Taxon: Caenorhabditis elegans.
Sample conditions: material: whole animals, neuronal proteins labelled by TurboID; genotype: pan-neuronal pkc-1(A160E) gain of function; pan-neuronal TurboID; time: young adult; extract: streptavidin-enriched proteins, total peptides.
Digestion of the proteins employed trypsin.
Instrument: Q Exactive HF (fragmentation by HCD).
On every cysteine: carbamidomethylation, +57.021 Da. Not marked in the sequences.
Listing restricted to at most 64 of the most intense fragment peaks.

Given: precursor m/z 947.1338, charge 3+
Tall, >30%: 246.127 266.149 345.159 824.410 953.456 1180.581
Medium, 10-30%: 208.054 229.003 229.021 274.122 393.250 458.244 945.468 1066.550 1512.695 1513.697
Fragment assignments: 393.250 y3, 824.410 y7, 953.456 y8, 1066.550 y9, 1180.581 y10, 1512.695 y13, 274.122 b2, 345.159 b3, 458.244 b4, 945.468 b9, 246.127 a2, 1513.697 y13 13C
Top candidate: CLALGTIDTPVSVSNMNLEDSTQFVK
Conf.: 0.90
Competing matches: none
Modifications: only the fixed ones; Calculated monoisotopic mass: 2838.3779 Da; Matched intensity: 84%; Stretches of unproven order: C1-L2, G5-T9, P10-V13, S14-M16, D20-Q23, F24-K26